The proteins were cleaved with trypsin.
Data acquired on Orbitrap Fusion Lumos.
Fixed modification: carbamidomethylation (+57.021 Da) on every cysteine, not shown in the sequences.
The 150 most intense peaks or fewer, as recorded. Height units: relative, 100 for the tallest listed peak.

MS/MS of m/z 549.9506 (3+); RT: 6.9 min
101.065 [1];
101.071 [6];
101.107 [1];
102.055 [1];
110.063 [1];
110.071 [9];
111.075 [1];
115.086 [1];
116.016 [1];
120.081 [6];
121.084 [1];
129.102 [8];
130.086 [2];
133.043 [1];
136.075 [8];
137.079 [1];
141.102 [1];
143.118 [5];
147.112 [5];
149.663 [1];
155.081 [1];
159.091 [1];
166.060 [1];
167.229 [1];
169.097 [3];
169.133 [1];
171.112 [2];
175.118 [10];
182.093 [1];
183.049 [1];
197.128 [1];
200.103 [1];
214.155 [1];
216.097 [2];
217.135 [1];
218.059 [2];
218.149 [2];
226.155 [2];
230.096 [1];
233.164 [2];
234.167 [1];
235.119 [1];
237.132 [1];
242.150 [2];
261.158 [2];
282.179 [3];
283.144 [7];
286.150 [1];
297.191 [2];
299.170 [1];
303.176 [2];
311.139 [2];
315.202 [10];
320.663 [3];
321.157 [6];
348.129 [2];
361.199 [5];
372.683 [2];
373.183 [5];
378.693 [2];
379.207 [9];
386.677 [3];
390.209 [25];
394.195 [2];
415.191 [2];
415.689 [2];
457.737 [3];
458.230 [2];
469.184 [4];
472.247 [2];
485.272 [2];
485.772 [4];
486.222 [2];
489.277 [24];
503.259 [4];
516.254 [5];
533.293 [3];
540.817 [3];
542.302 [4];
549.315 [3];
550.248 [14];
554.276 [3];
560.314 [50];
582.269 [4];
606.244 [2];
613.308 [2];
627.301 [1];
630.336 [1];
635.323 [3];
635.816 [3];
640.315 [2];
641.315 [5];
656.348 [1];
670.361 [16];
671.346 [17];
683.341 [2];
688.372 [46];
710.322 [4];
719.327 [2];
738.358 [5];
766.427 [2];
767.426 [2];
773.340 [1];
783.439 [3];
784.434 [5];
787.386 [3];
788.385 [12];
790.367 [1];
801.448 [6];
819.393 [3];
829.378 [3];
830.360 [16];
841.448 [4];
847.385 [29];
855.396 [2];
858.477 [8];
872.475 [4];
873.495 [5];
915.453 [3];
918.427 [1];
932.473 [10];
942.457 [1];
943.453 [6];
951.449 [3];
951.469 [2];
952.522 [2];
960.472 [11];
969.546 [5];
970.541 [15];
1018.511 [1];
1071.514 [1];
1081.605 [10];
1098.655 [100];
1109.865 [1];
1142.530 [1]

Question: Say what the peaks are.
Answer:
* 175.12 = y1
* 303.18 = y2
* 390.21 = y3
* 489.28 = y4
* 560.31 = y5
* 688.37 = y6
* 801.45 = y7
* 858.48 = y8
* 1018.51 = y9
* 635.32 = y12^2+
* 242.15 = b2
* 379.21 = b3
* 630.34 = b6
* 790.37 = b7
* 847.39 = b8
* 960.47 = b9
* 286.15 = y2-17
* 373.18 = y3-17
* 472.25 = y4-17
* 542.30 = y5-18
* 670.36 = y6-18
* 671.35 = y6-17
* 783.44 = y7-18
* 784.43 = y7-17
* 841.45 = y8-17
* 361.20 = b3-18
* 516.25 = b5-17
* 613.31 = b6-17
* 773.34 = b7-17
* 386.68 = b7-18^2+
* 829.38 = b8-18
* 830.36 = b8-17
* 415.19 = b8-18^2+
* 942.46 = b9-18
* 943.45 = b9-17
* 1142.53 = b11-17
* 101.07 = a1
* 214.16 = a2
* 819.39 = a8
* 932.47 = a9
* 143.12 = internal-GL-28
* 155.08 = internal-PG
* 171.11 = internal-GL
* 200.10 = internal-QA
* 216.10 = internal-SQ
* 218.06 = internal-CG
* 235.12 = internal-HP
* 299.17 = internal-GLQ
* 469.18 = internal-PGPCG
* 582.27 = internal-PGPCGL
* 110.07 = Imm-H
* 133.04 = Imm-C(cam)
* 111.08 = Imm-H isotope
* 415.69 = b8-18^2+ isotope

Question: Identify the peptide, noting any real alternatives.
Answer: QLHPGPCGLQAVSQR, very strong

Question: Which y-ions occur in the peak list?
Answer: y1, y2, y3, y4, y5, y6, y7, y8, y9 and y12.

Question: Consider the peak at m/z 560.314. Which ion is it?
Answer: Assignment for m/z 560.314: y5, i.e. the last 5 residues (AVSQR), charge 1+.

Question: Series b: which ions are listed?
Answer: b2, b3, b6, b7, b8 and b9.

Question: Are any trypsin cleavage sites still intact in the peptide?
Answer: There are none.